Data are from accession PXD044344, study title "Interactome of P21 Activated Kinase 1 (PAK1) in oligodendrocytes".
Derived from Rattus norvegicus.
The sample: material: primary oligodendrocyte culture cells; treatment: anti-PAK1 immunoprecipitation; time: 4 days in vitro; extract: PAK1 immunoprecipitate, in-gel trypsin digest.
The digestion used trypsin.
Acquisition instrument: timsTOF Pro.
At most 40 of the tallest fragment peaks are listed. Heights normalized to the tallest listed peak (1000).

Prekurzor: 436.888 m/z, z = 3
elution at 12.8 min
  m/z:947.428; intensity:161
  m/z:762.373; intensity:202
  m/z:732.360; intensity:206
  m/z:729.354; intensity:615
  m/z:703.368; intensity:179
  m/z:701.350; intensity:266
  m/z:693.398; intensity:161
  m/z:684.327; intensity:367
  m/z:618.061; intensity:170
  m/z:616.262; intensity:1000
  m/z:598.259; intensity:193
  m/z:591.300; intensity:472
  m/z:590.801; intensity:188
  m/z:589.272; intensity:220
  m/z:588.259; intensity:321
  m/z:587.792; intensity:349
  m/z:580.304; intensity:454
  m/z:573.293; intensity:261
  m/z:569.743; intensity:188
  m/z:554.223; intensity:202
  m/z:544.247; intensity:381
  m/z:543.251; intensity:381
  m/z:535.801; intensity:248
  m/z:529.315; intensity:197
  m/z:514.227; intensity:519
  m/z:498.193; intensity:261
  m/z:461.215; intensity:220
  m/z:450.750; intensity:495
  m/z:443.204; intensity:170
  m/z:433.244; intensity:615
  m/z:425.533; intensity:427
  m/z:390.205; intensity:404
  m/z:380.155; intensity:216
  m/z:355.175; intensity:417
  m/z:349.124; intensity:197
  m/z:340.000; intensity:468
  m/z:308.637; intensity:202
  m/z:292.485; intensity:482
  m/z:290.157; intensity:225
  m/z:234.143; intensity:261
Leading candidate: (cam)-ASRDEIFAQSK
ID confidence: 0.80
Alternatives: something unlisted [0.20]
Precursor neutral mass: 1307.642 Da
Identified fragments:
  616.26 b5
  433.24 y4
  729.35 b6
  580.30 y5
  355.18 b3-NH3
  234.14 y2
  308.64 b5++
  598.26 b5-H2O
  590.80 y10++
  693.40 y6